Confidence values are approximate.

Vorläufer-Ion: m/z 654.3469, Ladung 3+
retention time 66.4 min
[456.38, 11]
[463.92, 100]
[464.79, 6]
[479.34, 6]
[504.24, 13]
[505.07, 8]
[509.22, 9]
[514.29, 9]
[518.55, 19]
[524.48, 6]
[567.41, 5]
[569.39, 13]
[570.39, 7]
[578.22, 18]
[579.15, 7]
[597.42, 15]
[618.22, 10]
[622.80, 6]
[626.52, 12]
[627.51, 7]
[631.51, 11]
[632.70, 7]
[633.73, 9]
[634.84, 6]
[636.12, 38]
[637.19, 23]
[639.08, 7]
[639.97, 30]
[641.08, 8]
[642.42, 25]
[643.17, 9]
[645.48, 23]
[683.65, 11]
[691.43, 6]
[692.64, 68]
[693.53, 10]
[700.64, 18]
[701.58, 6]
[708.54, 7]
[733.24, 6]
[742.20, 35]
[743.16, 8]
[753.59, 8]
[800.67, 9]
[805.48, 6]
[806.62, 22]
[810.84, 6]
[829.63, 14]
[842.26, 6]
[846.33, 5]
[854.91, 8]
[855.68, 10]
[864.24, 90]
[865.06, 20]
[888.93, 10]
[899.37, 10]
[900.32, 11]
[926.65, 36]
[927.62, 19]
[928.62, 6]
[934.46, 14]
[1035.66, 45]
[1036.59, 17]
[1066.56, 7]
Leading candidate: YADEVLDKTPEMLPVLK 0.99
Modified residues: none
Chemical formula: C89H145N19O28S
Monoisotopic mass: 1960.0227 Da
Error: -2.0 ppm
Bond coverage: 10 of 16
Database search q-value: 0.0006
Measured neutral mass: 1960.019 Da
Matched peaks: y4 = 456.38, y8^2 = 463.92, b4 = 479.34, y9^2 = 514.29, b9^2 = 518.55, y5 = 569.39, b11^2 = 631.51, y11^2 = 636.12, y12-H2O^2 or y6-NH3 = 683.65, b6 = 691.43, y12^2 = 692.64, y6 = 700.64, y6 iso1 = 701.58, y13^2 = 742.20, b13^2 = 753.59, y14^2 or b7 = 806.62, y7 = 829.63, y15^2 = 864.24, y8 = 926.65, y8 iso1 = 927.62, b8 = 934.46, b9 = 1035.66, b9 iso1 = 1036.59

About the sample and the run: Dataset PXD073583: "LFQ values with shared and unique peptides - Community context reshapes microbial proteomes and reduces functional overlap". Recorded for this sample: medium: YCFA medium. The digest was prepared with trypsin. Fragmentation used: CID. Fragment masses are of low resolution, good to about 0.5 m/z.